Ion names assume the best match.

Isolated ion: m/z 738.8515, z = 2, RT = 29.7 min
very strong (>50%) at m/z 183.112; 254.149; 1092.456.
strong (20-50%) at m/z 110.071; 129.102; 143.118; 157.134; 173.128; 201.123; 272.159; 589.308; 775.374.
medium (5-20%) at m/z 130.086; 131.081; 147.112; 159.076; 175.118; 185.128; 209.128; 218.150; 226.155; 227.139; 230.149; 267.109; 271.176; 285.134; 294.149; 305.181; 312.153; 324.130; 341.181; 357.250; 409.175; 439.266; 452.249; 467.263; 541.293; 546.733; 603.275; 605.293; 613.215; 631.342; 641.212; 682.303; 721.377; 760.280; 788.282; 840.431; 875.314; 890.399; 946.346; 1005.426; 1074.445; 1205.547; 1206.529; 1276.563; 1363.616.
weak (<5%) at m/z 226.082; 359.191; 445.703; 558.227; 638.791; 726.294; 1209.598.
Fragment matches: y1 +K = 147.112 | y2 +A = 218.150 | y3 +S = 305.181 | y4 +F = 452.249 | y5 +H = 589.308 | y7 +GE = 775.374 | y8 +N[+0.9840] = 890.399 | y8++ = 445.703 | y9 +D = 1005.426 | y10 +S = 1092.456 | y10++ = 546.733 | y11 +L = 1205.547 | y11++ = 603.275 | y12++ +A = 638.791 | y13 +S = 1363.616 | y13++ = 682.303 | b2 +IS = 201.123 | b3 +A = 272.159 | y1-H2O = 129.102 | y1-NH3 = 130.086 | y10-H2O = 1074.445 | b2-H2O = 183.112 | b3-H2O = 254.149 | a2 = 173.128 | internal SA-CO = 131.081 | internal AL-CO = 157.134 | internal SA = 159.076 | internal AL = 185.128 | internal EH = 267.109 | internal HF = 285.134 | internal GEH = 324.130 | internal SALS = 359.191 | imm. H = 110.071
Assignment: ISALSDN[+0.9840]GEHFSAK (near certain)
Calculated monoisotopic mass: 1475.6892 Da; Share of listed intensity explained: 73%; Bond coverage: 12 of 13; From protein: Lon protease (lon, P0A9M0); Position in protein: 100-113; Species: Escherichia coli; Observed mass: 1475.688 Da; Order not shown by the fragments: G8-E9

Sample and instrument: The biological material was derived from Escherichia coli. The digestion used trypsin. The measurements used Q Exactive as the mass spectrometer and HCD for fragmentation.